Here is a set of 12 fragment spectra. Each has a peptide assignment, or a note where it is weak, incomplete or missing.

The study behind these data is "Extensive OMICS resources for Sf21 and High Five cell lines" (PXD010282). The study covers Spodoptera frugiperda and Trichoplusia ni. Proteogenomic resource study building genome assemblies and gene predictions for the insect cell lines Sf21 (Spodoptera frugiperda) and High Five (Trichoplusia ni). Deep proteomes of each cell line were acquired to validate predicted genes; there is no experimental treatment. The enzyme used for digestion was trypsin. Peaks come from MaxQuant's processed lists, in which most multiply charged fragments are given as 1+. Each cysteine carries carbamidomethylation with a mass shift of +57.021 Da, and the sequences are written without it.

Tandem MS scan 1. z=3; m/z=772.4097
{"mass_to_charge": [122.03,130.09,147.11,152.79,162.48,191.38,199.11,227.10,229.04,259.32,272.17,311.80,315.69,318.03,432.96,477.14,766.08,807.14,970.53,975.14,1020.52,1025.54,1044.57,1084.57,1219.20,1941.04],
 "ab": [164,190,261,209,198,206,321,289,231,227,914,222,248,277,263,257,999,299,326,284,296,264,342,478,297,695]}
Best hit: none found

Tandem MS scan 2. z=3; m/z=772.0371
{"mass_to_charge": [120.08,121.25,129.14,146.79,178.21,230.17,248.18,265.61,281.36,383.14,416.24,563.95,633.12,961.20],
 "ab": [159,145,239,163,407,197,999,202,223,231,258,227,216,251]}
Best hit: not identified

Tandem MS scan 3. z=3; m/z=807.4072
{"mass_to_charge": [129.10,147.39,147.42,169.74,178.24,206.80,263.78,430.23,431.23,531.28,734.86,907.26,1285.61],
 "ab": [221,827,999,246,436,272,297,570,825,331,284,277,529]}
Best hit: KKNNCTIFLGYTSNM[Oxidation]ISSGLR
P(correct): 0.30
Also possible: anything else - 0.70
Matched peaks: 129.10 b2^2 +KK, 430.23 b7^2

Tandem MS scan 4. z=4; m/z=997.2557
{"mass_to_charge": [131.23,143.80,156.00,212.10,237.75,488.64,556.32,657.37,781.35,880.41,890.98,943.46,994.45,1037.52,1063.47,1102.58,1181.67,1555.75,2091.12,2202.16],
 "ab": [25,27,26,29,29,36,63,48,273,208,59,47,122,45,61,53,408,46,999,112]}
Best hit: [Acetyl]-SGTEHNIVNSMQQLSVQPNVSGPTEKPTQVVTPAVNR
P(correct): 0.60
Also possible: anything else - 0.40
Matched peaks: 556.32 y5, 657.37 y6 +T, 1181.67 y11, 890.98 y17^2, 2091.12 y20 +PNV, 781.35 b7, 880.41 b8 +V, 994.45 b9 +N, 2202.16 y21-NH3, 1063.47 b10-H2O, 212.10 internal PN

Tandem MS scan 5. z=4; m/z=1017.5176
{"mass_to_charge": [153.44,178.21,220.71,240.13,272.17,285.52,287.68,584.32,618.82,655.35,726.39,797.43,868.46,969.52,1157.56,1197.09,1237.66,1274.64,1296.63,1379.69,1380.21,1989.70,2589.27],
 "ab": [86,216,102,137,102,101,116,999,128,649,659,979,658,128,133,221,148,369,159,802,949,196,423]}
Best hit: [Acetyl]-STTM[Oxidation]RPTLQTVPESLPADHVTAPTPAPAATTAAAAPSQPR
P(correct): 0.60
Also possible: anything else - 0.40
Matched peaks: 272.17 y2 +PR, 584.32 y5 +PSQ, 655.35 y6 +A, 726.39 y7 +A, 797.43 y8 +A, 868.46 y9 +A, 969.52 y10 +T, 1274.64 b11, 1379.69 b26^2, 1157.56 b10-H2O, 240.13 internal APA

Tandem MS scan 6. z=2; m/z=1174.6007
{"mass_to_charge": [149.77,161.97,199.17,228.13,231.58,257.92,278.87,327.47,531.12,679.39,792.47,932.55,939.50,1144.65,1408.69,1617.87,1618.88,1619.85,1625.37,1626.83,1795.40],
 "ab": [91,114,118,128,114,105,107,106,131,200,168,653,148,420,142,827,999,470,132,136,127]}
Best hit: INMSEGVPLNSTGAANIFLNTGK
P(correct): 0.60
Also possible: anything else - 0.40
Matched peaks: 679.39 y6, 792.47 y7 +I, 1617.87 y16, 228.13 b2 +IN, 1618.88 y16 M+1

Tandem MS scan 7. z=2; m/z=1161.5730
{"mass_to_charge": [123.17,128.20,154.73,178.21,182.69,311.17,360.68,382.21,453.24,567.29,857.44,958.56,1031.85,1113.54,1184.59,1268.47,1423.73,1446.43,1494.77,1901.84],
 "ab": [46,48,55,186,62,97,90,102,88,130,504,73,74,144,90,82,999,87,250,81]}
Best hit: unassigned

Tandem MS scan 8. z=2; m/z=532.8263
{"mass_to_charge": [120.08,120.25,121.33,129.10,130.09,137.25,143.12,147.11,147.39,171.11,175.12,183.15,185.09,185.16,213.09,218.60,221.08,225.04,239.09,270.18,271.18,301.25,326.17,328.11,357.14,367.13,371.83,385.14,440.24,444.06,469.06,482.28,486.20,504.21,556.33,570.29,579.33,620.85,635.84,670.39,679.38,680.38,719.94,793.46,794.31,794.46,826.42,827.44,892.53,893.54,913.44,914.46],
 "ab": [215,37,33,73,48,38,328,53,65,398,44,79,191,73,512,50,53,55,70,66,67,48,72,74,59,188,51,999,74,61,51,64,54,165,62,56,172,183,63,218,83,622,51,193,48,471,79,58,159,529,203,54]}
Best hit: no peptide assigned

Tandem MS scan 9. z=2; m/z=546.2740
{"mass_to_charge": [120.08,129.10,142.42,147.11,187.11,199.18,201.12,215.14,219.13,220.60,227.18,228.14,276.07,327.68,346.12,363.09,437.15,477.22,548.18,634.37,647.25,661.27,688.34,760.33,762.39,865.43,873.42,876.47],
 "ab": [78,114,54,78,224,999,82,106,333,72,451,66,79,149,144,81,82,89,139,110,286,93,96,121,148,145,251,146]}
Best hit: no reliable match

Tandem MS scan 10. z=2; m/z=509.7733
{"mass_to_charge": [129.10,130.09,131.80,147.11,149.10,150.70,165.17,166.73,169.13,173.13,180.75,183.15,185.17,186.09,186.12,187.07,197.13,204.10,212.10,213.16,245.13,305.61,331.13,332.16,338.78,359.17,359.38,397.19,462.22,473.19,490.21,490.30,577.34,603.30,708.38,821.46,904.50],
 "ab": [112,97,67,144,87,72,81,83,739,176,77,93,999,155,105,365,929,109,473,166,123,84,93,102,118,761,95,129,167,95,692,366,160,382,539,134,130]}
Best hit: unassigned

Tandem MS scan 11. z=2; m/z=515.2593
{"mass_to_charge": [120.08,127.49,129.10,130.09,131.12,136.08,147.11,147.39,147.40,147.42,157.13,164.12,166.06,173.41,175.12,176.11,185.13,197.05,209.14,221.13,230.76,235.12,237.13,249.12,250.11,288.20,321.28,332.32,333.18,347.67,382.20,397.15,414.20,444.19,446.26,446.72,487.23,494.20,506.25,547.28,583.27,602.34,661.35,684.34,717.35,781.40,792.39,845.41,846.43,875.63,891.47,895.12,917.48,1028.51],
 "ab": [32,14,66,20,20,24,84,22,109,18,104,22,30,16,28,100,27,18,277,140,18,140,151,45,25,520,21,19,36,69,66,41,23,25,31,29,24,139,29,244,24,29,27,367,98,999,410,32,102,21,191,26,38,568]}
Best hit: FTPHSGDLR
P(correct): 0.60
Also possible: anything else - 0.40
Matched peaks: 175.12 y1 +R, 288.20 y2 +L, 547.28 y5 +SGD, 684.34 y6 +H, 781.40 y7 +P, 249.12 b2 +FT, 382.20 y7-H2O^2, 221.13 a2, 506.25 prec-H2O^2, 235.12 internal PH, 397.15 internal HSGD, 494.20 internal PHSGD, 120.08 immonium F

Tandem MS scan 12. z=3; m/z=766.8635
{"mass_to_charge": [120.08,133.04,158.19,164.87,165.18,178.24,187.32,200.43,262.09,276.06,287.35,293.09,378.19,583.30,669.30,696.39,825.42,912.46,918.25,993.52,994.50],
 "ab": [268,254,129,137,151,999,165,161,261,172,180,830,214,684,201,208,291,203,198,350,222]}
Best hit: unidentified